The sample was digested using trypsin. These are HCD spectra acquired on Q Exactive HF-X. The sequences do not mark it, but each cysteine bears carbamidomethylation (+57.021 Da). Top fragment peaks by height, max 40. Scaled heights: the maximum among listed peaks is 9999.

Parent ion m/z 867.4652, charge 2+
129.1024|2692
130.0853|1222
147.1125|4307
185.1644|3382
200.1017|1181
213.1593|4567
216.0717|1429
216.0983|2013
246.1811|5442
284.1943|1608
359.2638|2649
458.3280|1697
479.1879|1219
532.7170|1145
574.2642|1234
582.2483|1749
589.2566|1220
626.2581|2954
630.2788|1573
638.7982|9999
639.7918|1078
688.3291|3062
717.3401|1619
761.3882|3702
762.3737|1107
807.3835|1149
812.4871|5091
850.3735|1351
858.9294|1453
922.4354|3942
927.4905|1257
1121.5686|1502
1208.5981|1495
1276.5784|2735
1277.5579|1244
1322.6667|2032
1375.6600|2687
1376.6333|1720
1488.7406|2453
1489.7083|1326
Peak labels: -
Sequences that fit: none found
Neutral mass: 1732.916 Da